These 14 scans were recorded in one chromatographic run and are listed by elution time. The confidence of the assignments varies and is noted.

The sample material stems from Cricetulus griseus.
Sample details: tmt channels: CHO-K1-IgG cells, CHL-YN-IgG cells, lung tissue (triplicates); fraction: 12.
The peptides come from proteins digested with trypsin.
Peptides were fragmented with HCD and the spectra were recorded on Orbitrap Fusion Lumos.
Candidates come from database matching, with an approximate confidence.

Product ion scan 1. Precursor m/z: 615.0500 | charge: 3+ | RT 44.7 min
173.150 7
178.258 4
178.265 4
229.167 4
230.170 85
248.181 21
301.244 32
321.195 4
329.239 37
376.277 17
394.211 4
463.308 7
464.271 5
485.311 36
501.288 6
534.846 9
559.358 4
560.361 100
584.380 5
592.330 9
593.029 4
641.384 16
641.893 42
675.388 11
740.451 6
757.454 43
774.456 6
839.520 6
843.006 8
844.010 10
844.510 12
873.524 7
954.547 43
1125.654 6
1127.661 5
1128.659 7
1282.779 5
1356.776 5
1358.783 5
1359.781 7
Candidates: {"[+229.1629]-VPAK[+229.1629]DVVDPSK[+229.1629] with an M+1 precursor": "99%"}
Modified residues: a TMT 6/10/11-plex tag on the N-terminus, a TMT 6/10/11-plex tag on K4 and a TMT 6/10/11-plex tag on K11
Chemical formula: C75[13C]12H147N16[15N]3O23
Theoretical neutral mass: 1841.1231 Da
Explained intensity: 72%
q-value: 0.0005
What each peak is:
cleaved tag	230.170
a1	301.244
b1	329.239
y1	376.277
y2	463.308
b5++	485.311
b6++	534.846
y3	560.361
b7++	584.380
PAK[+229.1629]D internal	641.384
b8++	641.893
y4	675.388
PAK[+229.1629]DV internal	740.451
y10++	757.454
y5	774.456
PAK[+229.1629]DVV internal	839.520
y6	873.524
b8	1282.779

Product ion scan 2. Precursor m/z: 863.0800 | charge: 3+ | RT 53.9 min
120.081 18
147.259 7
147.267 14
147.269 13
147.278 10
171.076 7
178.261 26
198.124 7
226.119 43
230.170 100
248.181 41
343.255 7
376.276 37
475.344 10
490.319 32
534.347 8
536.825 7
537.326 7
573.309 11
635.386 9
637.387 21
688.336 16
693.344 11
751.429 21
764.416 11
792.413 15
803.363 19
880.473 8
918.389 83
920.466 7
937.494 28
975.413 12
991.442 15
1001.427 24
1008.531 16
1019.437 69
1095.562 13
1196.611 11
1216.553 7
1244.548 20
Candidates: {"[+229.1629]-DK[+100.0160]DDDTPQFTSAGENFNK[+229.1629]": "90%"}
Modified residues: a TMT 6/10/11-plex tag on the N-terminus, succinylation on K2 and a TMT 6/10/11-plex tag on K18
Chemical formula: C105[13C]8H169N25[15N]2O42
Theoretical neutral mass: 2586.2128 Da
Explained intensity: 74%
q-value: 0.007
What each peak is:
immonium F	120.081
PQ-CO internal	198.124
PQ internal	226.119
cleaved tag	230.170
y1	376.276
y2	490.319
b2	573.309
y3	637.387
b3	688.336
y4	751.429
b4	803.363
y5	880.473
b5	918.389
y6-NH3	920.466
y6	937.494
a6	991.442
b6-H2O	1001.427
y7	1008.531
b6	1019.437
y8	1095.562
y9	1196.611
a8	1216.553
b8	1244.548

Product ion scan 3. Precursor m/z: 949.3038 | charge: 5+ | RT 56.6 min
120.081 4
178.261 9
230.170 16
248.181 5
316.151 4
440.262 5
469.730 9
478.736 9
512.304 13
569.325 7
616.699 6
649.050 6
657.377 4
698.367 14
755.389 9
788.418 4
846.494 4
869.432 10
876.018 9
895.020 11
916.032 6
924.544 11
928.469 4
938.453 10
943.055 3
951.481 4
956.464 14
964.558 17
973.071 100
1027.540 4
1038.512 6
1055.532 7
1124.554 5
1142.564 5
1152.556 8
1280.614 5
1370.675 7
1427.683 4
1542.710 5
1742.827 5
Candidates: {"[+229.1629]-GPQGEGNSVSLDFQNSYMSK[+229.1629]PDPPPAQSK[+229.1629]PAVFRPPAR with an M+1 precursor": "90%"}
Modified residues: a TMT 6/10/11-plex tag on the N-terminus, a TMT 6/10/11-plex tag on K20 and a TMT 6/10/11-plex tag on K29
Chemical formula: C202[13C]12H333N54[15N]3O62S
Theoretical neutral mass: 4740.4691 Da
Explained intensity: 79%
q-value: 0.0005
What each peak is:
immonium F	120.081
cleaved tag	230.170
SLD internal	316.151
y4	440.262
b3	512.304
b4	569.325
y15+++	616.699
y16+++	649.050
SK[+229.1629]PD internal	657.377
b5	698.367
b6	755.389
b7	869.432
y14++	876.018
y15-NH3++	916.032
y15++	924.544
a8	928.469
b8-H2O	938.453
b8	956.464
y16-NH3++	964.558
y16++	973.071
a9	1027.540
b9-NH3	1038.512
b9	1055.532
b10-H2O	1124.554
b10	1142.564
b12	1370.675
b15-NH3	1742.827

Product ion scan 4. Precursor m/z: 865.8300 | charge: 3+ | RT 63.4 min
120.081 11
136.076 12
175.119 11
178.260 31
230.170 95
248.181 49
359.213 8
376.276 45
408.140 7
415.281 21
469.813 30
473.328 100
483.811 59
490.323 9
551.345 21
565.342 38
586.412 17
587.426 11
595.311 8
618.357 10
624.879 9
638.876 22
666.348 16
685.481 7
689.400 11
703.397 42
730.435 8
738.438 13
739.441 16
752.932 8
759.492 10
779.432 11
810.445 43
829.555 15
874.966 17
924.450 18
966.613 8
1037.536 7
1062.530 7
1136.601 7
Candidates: {"[+229.1629]-ESLSYDLVPMK[+229.1629]N[+0.9840]GGVGIK[+229.1629]": "65%", "something else": "35%"}
What each peak is:
immonium Y	136.076
cleaved tag	230.170
b1	359.213
y1	376.276
y10++	730.435
y6	759.492
b6	924.450
b7	1037.536
b8	1136.601

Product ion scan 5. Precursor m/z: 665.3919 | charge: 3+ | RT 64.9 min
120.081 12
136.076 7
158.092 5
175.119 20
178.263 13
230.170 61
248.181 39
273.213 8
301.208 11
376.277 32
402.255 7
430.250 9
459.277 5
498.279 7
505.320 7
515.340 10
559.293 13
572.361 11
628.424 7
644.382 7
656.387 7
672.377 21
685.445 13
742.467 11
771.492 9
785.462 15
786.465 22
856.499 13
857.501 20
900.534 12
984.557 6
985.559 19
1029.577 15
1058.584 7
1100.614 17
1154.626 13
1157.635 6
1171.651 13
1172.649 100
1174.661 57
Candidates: {"[+229.1629]-TQLLHLGLTQELIER with an M+1 precursor": "35%", "[+229.1629]-GALGLENTLYQVEK[+229.1629] with an M+1 precursor": "25%", "something else": "40%"}
What each peak is, taking the likeliest candidate:
y1-NH3	158.092
y1	175.119
cleaved tag	230.170
b2	459.277
b3	572.361
b4	685.445
y9	1058.584

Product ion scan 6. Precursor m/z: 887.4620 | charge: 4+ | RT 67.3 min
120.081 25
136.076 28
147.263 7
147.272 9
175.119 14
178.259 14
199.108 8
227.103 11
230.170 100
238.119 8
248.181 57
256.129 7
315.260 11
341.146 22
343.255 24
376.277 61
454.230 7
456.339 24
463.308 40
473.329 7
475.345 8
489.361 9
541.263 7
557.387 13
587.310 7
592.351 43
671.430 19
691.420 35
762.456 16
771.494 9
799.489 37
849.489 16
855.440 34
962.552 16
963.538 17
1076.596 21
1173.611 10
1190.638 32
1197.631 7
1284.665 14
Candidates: {"[+229.1629]-IITNQYNNPTGLYSPENISSFNSAVESK[+229.1629] with an M+1 precursor": "99%"}
Modified residues: a TMT 6/10/11-plex tag on the N-terminus and a TMT 6/10/11-plex tag on K28
Chemical formula: C151[13C]8H247N37[15N]2O52
Theoretical neutral mass: 3544.8091 Da
Explained intensity: 80%
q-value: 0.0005
What each peak is:
immonium F	120.081
immonium Y	136.076
PT internal	199.108
PE internal	227.103
cleaved tag	230.170
PTG-H2O internal	238.119
PTG internal	256.129
a1	315.260
PEN internal	341.146
b1	343.255
y1	376.277
PENI internal	454.230
b2	456.339
y2	463.308
PENIS internal	541.263
b3	557.387
y3	592.351
b4	671.430
y4	691.420
y5	762.456
a5	771.494
b5	799.489
y6	849.489
b6	962.552
y7	963.538
b7	1076.596
b8-NH3	1173.611
b8	1190.638
y9	1197.631
y10	1284.665

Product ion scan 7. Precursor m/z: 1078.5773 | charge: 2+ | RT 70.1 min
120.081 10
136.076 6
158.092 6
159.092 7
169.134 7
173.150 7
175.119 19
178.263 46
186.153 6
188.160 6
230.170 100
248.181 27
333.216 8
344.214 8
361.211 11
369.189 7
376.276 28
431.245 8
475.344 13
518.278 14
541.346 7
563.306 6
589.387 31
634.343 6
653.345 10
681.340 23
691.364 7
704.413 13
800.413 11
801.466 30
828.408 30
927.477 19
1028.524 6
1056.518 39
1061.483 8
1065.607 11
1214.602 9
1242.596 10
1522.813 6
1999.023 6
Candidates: {"[+229.1629]-NSSYFVEWIPNNVK[+229.1629] with an M+1 precursor": "90%"}
Modified residues: a TMT 6/10/11-plex tag on the N-terminus and a TMT 6/10/11-plex tag on K14
Chemical formula: C95[13C]8H153N21[15N]2O27
Theoretical neutral mass: 2154.1515 Da
Explained intensity: 61%
What each peak is:
immonium F	120.081
immonium Y	136.076
immonium W	159.092
cleaved tag	230.170
b1	344.214
y1	376.276
b2	431.245
y2	475.344
b3	518.278
y3	589.387
a4	653.345
b4	681.340
a5	800.413
b5	828.408
b6	927.477
a7	1028.524
b7	1056.518
a8	1214.602
b8	1242.596

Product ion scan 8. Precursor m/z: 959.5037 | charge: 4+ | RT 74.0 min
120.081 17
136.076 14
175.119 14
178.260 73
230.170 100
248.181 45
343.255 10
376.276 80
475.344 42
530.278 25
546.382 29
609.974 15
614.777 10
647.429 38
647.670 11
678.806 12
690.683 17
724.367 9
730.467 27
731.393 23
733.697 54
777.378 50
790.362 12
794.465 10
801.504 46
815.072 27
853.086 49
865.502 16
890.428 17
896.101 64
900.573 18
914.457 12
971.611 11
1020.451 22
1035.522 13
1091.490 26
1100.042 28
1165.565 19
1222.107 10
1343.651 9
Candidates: {"[+229.1629]-GQDMETEAHQNK[+229.1629]LEEMINELAVAM[+15.9949]TAVK[+229.1629] with an M+1 precursor": "98%"}
Modified residues: a TMT 6/10/11-plex tag on the N-terminus, a TMT 6/10/11-plex tag on K12, oxidation on M24 and a TMT 6/10/11-plex tag on K28
Chemical formula: C154[13C]12H276N39[15N]3O54S3
Theoretical neutral mass: 3832.9618 Da
Explained intensity: 80%
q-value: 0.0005
What each peak is:
cleaved tag	230.170
y1	376.276
y2	475.344
b3	530.278
y3	546.382
b12+++	609.974
b9++	614.777
y4	647.429
b13+++	647.670
b10++	678.806
b14+++	690.683
y5-CH4SO	730.467
b15+++	733.697
b16+++	777.378
b5	790.362
y5	794.465
y6-CH4SO	801.504
b17+++	815.072
b18+++	853.086
y6	865.502
b19+++	896.101
y7-CH4SO	900.573
b12++	914.457
y8-CH4SO	971.611
b7	1020.451
b14++	1035.522
b8	1091.490
b15++	1100.042
b16++	1165.565
b17++	1222.107
b19++	1343.651

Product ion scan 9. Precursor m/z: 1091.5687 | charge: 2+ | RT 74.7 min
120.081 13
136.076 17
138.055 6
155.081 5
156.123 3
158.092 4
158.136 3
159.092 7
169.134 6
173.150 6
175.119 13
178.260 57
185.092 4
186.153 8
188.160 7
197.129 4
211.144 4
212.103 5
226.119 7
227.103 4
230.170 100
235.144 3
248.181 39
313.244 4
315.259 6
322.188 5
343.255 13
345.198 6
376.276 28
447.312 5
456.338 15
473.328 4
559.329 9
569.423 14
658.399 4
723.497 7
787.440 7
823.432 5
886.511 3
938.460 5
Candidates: {"[+229.1629]-SLEVEVLEDDVSSVEFR with an M+1 precursor": "85%", "something else": "15%"}
Modified residues: a TMT 6/10/11-plex tag on the N-terminus
Chemical formula: C92[13C]4H154N21[15N]O35
Theoretical neutral mass: 2180.1051 Da
Explained intensity: 36%
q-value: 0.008
What each peak is:
immonium F	120.081
y1-NH3	158.092
y1	175.119
cleaved tag	230.170
y2	322.188
b3	559.329
b4	658.399
b5	787.440
y7	823.432
b6	886.511
y8	938.460

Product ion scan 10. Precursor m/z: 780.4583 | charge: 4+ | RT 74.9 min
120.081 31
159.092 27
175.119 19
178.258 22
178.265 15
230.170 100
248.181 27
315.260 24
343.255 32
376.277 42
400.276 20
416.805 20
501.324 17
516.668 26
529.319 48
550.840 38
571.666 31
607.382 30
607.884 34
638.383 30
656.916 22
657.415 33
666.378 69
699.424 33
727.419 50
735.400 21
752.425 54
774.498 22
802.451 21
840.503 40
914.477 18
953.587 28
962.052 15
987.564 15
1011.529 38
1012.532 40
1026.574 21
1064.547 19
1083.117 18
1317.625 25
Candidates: {"[+229.1629]-IGPTELLIEMEDWK[+229.1629]GDK[+229.1629]VK[+229.1629] with an M+1 precursor": "98%"}
Modified residues: a TMT 6/10/11-plex tag on the N-terminus, a TMT 6/10/11-plex tag on K14, a TMT 6/10/11-plex tag on K17 and a TMT 6/10/11-plex tag on K19
Chemical formula: C131[13C]16H241N27[15N]4O39S
Theoretical neutral mass: 3116.7967 Da
Explained intensity: 42%
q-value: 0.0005
What each peak is:
immonium W	159.092
cleaved tag	230.170
a1	315.260
b1	343.255
y1	376.277
b2	400.276
y3++	416.805
y7+++	516.668
a5	699.424
b5	727.419
y7++	774.498
b6	840.503
b7	953.587
y10++	962.052
y11++	1026.574
y12++	1083.117

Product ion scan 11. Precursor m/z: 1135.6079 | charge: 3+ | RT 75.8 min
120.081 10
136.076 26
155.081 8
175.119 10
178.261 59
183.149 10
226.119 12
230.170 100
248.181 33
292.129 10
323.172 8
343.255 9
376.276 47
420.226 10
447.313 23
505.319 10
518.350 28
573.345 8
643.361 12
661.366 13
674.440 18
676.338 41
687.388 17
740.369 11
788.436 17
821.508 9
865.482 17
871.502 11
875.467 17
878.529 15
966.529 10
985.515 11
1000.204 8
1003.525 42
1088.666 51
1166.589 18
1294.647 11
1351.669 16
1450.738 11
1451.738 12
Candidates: {"[+229.1629]-ITENTSQYQGVVVYSMADVPLGFGVAAK[+229.1629] with an M+2 precursor": "99%"}
Modified residues: a TMT 6/10/11-plex tag on the N-terminus and a TMT 6/10/11-plex tag on K28
Chemical formula: C148[13C]8H246N34[15N]2O46S
Theoretical neutral mass: 3401.7947 Da
Explained intensity: 65%
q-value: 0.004
What each peak is:
immonium F	120.081
immonium Y	136.076
cleaved tag	230.170
QY internal	292.129
b1	343.255
y1	376.276
y2	447.313
y3	518.350
b3	573.345
y5	674.440
b4	687.388
b5	788.436
y6	821.508
b6	875.467
y7	878.529
b7-H2O	985.515
b7	1003.525
y9	1088.666
b8	1166.589
b9	1294.647
b10	1351.669
b11	1450.738
b11 M+1	1451.738

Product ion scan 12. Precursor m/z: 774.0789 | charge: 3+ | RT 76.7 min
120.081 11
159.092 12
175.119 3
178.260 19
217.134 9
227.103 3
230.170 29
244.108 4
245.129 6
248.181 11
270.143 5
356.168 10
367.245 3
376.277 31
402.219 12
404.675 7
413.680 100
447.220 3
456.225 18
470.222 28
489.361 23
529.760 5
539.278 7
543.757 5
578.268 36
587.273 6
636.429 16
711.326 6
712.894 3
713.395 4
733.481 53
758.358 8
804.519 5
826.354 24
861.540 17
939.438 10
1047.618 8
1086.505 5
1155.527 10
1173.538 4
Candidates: {"[+229.1629]-GDHGDDLFSVWGAPFLK[+229.1629] with an M+1 precursor": "99%"}
Modified residues: a TMT 6/10/11-plex tag on the N-terminus and a TMT 6/10/11-plex tag on K17
Chemical formula: C103[13C]8H161N23[15N]2O29
Theoretical neutral mass: 2318.2101 Da
Explained intensity: 88%
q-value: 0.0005
What each peak is:
immonium F	120.081
immonium W	159.092
PF-CO internal	217.134
cleaved tag	230.170
WG internal	244.108
PF internal	245.129
b3++	270.143
b5++	356.168
y4++	367.245
y1	376.277
b2	402.219
b6-H2O++	404.675
b6++	413.680
b7++	470.222
y2	489.361
b3	539.278
b8++	543.757
b9-H2O++	578.268
b9++	587.273
y3	636.429
b5	711.326
y4	733.481
b12++	758.358
y5	804.519
b6	826.354
y6	861.540
b7	939.438
y7	1047.618
b8	1086.505
b9-H2O	1155.527
b9	1173.538

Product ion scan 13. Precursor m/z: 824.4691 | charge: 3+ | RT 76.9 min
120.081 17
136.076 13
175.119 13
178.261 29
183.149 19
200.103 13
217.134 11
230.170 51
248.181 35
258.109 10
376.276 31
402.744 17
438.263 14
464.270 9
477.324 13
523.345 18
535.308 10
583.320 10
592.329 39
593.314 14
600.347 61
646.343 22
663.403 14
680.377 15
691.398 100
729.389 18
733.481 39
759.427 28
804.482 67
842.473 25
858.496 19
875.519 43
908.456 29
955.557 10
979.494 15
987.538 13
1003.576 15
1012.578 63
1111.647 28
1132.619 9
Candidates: {"[+229.1629]-YAAGVLAQENLVGLLEPINTR with an M+1 precursor": "99%"}
Modified residues: a TMT 6/10/11-plex tag on the N-terminus
Chemical formula: C108[13C]4H185N28[15N]O33
Theoretical neutral mass: 2469.3794 Da
Explained intensity: 61%
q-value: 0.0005
What each peak is:
immonium Y	136.076
y1	175.119
AQ internal	200.103
cleaved tag	230.170
QE internal	258.109
b2	464.270
b3	535.308
y5-NH3	583.320
b4	592.329
y5	600.347
a5	663.403
b5	691.398
y6	729.389
b6	804.482
y7	842.473
b7	875.519
y8	955.557
b8	1003.576
y9	1012.578
y10	1111.647
b9	1132.619

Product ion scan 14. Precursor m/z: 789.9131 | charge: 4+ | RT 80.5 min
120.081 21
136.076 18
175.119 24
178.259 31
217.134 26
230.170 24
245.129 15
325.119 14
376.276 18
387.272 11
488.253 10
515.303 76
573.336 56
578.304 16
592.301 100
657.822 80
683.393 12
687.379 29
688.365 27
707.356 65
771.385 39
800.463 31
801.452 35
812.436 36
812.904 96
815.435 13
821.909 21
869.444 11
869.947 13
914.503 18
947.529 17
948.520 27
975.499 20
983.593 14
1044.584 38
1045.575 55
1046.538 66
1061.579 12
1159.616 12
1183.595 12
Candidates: {"[+229.1629]-LGDPAEYAHMVQTIIENPFLN[+0.9840]GEVIR": "60%", "[+229.1629]-LGDPAEYAHMVQTIIEN[+0.9840]PFLNGEVIR": "35%"}
What each peak is, taking the likeliest candidate:
immonium F	120.081
immonium Y	136.076
y1	175.119
PF-CO internal	217.134
cleaved tag	230.170
PF internal	245.129
y3	387.272
b3	515.303
y5	573.336
b9++	592.301
b10++	657.822
b5	683.393
y6	688.365
b11++	707.356
b12++	771.385
y7	801.452
b6	812.436
b13-H2O++	812.904
b13++	821.909
b14-H2O++	869.444
b14-H2O++ M+1	869.947
y8	948.520
b7	975.499
y9	1045.575
b8	1046.538
y10	1159.616
b9	1183.595